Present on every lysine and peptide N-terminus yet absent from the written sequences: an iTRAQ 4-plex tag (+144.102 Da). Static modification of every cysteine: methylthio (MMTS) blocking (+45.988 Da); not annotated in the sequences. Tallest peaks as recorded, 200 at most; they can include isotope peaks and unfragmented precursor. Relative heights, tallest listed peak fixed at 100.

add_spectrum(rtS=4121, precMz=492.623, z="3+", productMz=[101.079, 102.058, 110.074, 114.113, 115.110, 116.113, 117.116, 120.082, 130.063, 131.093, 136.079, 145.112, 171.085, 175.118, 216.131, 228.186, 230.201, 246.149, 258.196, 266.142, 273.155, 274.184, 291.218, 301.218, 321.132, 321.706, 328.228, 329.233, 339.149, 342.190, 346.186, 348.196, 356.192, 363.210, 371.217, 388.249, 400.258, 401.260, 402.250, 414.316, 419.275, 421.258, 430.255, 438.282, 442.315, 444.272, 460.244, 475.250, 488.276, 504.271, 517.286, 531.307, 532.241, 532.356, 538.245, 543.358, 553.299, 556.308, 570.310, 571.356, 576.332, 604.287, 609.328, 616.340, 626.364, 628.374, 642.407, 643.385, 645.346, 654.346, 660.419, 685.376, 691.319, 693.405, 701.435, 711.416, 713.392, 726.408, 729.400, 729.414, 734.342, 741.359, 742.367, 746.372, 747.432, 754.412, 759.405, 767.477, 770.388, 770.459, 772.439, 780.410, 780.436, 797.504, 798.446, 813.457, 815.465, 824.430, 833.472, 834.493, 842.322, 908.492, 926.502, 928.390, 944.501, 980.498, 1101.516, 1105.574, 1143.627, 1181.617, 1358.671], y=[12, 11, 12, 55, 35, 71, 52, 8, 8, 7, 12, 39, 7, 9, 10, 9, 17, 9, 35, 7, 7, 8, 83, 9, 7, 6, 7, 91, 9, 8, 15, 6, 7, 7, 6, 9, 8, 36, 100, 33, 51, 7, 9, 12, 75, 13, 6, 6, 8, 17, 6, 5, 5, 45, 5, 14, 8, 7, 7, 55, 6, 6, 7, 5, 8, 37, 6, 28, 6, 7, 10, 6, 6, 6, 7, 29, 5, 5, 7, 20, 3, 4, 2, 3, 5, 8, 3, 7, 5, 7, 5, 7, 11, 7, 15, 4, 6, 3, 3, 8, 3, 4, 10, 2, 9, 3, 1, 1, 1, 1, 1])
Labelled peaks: 291.218 is y1+, 419.275 is y2+, 532.356 is y3+, 660.419 is y4+, 258.196 is b1+, 329.233 is b2+, 442.315 is b3+, 571.356 is b4+, 628.374 is b5+, 729.414 is b6+, 944.501 is b8+, 274.184 is y1-NH3+, 401.260 is y2-H2O+, 402.250 is y2-NH3+, 642.407 is y4-H2O+, 643.385 is y4-NH3+, 711.416 is b6-H2O+, 798.446 is b7-H2O+, 926.502 is b8-H2O+, 230.201 is a1+, 414.316 is a3+, 701.435 is a6+, 114.113 is tag reporter, 115.110 is tag reporter, 116.113 is tag reporter, 117.116 is tag reporter
Putative peptide: LAIEGTSQIQK [99%]
PTMs: only the fixed ones | Elemental formula: C59[13C]6H114N16[15N]2O20 | Bond coverage: 10 of 10 | From protein: Chaperone protein ClpB (clpB, A0A2W1KKW6) | Location: 467-477 | Taxon: Acidithiobacillus ferrooxidans | Measured neutral mass: 1474.847 Da | Stretches of unproven order: none

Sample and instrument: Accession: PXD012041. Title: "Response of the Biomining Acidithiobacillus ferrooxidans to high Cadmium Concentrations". Source organism: Acidithiobacillus ferrooxidans ATCC 53993. The sample: strain: ATCC 53993; material: cells; itraq mix: control (114), adapted to 100 mM CdSO4 (115), 60 min shock in 75 mM CdSO4 (116). The enzyme used for digestion was trypsin. Data were collected on TripleTOF 5600.